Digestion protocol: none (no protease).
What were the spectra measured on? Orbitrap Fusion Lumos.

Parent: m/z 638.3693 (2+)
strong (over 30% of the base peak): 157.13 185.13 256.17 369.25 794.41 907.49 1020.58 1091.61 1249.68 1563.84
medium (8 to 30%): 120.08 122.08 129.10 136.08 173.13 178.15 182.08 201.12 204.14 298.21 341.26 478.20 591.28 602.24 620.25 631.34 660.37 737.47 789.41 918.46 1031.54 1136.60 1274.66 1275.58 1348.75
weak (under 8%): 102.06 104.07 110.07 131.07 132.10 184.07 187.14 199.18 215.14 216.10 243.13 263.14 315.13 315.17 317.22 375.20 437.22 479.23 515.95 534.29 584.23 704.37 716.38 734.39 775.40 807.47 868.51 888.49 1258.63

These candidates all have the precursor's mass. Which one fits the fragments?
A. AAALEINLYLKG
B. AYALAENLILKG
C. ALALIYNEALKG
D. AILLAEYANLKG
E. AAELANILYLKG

C

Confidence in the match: 0.99
What each peak is:
| m/z | ion |
|---|---|
| 204.14 | y2+ |
| 317.22 | y3+ |
| 631.34 | y6+ |
| 794.41 | y7+ |
| 907.49 | y8+ |
| 1020.58 | y9+ |
| 1091.61 | y10+ |
| 185.13 | b2+ |
| 256.17 | b3+ |
| 369.25 | b4+ |
| 888.49 | b8+ |
| 157.13 | a2+ |
| 341.26 | a4+ |
| 298.21 | internal LAL |
| 315.13 | internal NEA |
| 478.20 | internal YNEA |
| 102.06 | imm. E |
| 136.08 | imm. Y |